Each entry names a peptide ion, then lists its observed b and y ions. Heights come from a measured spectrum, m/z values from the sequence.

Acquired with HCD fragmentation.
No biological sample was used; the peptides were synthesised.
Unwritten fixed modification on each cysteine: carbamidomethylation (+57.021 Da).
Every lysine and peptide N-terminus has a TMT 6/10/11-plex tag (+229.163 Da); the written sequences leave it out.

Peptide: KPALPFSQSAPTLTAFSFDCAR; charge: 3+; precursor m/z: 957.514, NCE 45
175.119(32) y1
246.156(6) y2
294.218(18) b1^2
342.744(7) b2^2
378.263(70) b3^2
406.187(72) y3
434.805(79) b4^2
483.331(11) b5^2
521.214(7) y4
556.865(25) b6^2
587.428(100) b1
600.381(16) b7^2
664.411(5) b8^2
668.282(5) y5
684.481(13) b2
707.927(3) b9^2
755.314(13) y6
755.518(46) b3
868.602(40) b4
902.383(13) y7
973.420(13) y8
1074.467(14) y9
1112.723(4) b6
1187.551(8) y10
1199.755(3) b7
1288.599(5) y11
1385.652(13) y12
1456.689(1) y13
1543.721(1) y14

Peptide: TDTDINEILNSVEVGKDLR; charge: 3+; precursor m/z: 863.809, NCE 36
175.119(14) y1
288.203(100) y2
331.218(5) b1
403.230(3) y3
409.258(2) y5^2
446.245(20) b2
458.793(9) y6^2
523.314(3) y7^2
547.292(4) b3
572.848(3) y8^2
616.364(5) y9^2
662.319(44) b4
673.385(7) y10^2
729.927(8) y11^2
760.488(2) y4
775.404(23) b5
786.470(7) y12^2
817.509(10) y5
850.991(2) y13^2
889.446(18) b6
908.012(4) y14^2
916.578(9) y6
964.554(12) y15^2
1018.489(48) b7
1022.068(2) y16^2
1045.620(14) y7
1072.592(9) y17^2
1094.099(2) b16^2
1130.105(5) y18^2
1131.573(20) b8
1144.689(8) y8
1151.613(54) b17^2
1208.155(11) b18^2
1231.721(11) y9
1244.657(8) b9
1345.764(17) y10
1358.700(3) b10
1445.732(1) b11
1458.848(12) y11
1571.932(2) y12
1673.843(2) b13

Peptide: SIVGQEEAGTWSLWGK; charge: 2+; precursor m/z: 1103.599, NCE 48
317.202(100) b1
376.276(21) y1
430.286(63) b2
433.297(28) y2
529.355(32) b3
586.376(18) b4
619.377(13) y3
714.435(15) b5
732.461(4) y4
819.493(4) y5
843.477(11) b6
972.520(8) b7
1043.557(4) b8
1100.578(3) b9

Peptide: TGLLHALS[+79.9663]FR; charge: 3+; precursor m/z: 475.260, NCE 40
175.119(19) y1
322.187(17) y2
331.218(4) b1
376.237(15) b5^2
388.239(35) b2
411.755(7) b6^2
501.323(100) b3
614.407(74) b4

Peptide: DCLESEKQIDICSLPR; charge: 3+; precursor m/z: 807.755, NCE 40
175.119(37) y1
272.172(40) y2
345.197(51) b1
385.256(9) y3
472.288(13) y4
505.228(44) b2
618.312(25) b3
632.318(15) y5
660.847(22) b7^2
724.876(28) b8^2
729.919(7) y10^2
745.403(100) y6
747.354(38) b4
781.418(8) b9^2
794.440(4) y11^2
834.386(16) b5
837.956(5) y12^2
838.932(73) b10^2
860.429(22) y7
895.474(10) b11^2
902.477(5) y13^2
959.019(3) y14^2
963.429(22) b6
973.514(14) y8
975.489(8) b12^2
1039.035(7) y15^2
1101.572(13) y9
1124.074(6) b15^2

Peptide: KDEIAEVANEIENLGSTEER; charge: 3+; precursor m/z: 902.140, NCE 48
175.119(36) y1
294.218(4) b1^2
304.162(24) y2
351.731(74) b2^2
416.252(100) b3^2
433.204(4) y3
472.794(45) b4^2
508.313(53) b5^2
534.252(3) y4
572.834(77) b6^2
587.428(8) b1
621.284(5) y5
622.369(16) b7^2
657.887(6) b8^2
678.305(11) y6
702.455(19) b2
714.909(4) b9^2
779.430(2) b10^2
791.389(5) y7
831.498(14) b3
905.432(7) y8
944.582(7) b4
1015.619(6) b5
1034.475(5) y9
1144.661(9) b6
1147.559(3) y10
1243.730(2) b7
1276.602(2) y11
1390.645(1) y12

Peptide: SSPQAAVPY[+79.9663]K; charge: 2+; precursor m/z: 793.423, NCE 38
317.202(17) b1
376.276(16) y1
404.234(33) b2
591.810(1) y8^2
619.305(3) y2
629.346(13) b4
700.383(21) b5
716.358(100) y3
771.420(44) b6
815.427(17) y4
870.488(38) b7
886.464(8) y5
957.501(6) y6
1182.612(5) y8
1269.644(1) y9